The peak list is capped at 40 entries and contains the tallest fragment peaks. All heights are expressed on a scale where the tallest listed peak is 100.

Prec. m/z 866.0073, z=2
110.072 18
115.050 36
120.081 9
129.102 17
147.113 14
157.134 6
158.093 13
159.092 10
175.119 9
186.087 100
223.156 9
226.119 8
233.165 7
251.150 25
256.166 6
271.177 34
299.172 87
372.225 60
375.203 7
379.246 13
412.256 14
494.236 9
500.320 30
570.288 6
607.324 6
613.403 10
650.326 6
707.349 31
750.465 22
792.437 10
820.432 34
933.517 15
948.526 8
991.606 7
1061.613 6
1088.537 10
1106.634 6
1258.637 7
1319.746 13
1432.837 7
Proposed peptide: [Carbamyl]-AAILGGVDQIHIKPGAK - firm
Molecular formula: C77H131N23O22
Precursor error: +9.3 ppm
Share of listed intensity explained: 74%
Bonds covered: 11 of 16
Protein: rRNA 2'-O-methyltransferase fibrillarin (FBL, P22087)
Residues: 146-162
Precursor neutral mass: 1730.000 Da
Residues the ladder does not order: G5-V7, Q9-I10, P14-A16
Peak assignments: 110.072 is immonium H, 115.050 is b1, 129.102 is y1-H2O, 147.113 is y1, 158.093 is a2, 186.087 is b2, 223.156 is internal IH-CO, 226.119 is internal PGA, 251.150 is internal IH, 271.177 is a3, 299.172 is b3, 372.225 is y4, 379.246 is internal HIK, 412.256 is b4, 494.236 is internal DQIH, 500.320 is y5, 613.403 is y6, 750.465 is y7, 991.606 is y9, 1106.634 is y10, 1319.746 is y13, 1432.837 is y14

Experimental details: The material is from Homo sapiens. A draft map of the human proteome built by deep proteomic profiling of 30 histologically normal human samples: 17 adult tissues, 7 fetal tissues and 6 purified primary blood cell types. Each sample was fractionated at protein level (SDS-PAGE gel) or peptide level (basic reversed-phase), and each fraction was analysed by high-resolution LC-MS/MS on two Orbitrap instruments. Recorded for this sample: clinical group: histologically normal; time: adult; material: CD4+ T cells; extract: basic reversed-phase peptide fractionation; method: basic reversed-phase fractionation, LTQ Orbitrap Velos; fraction: 17. The peptide ions were fragmented by HCD.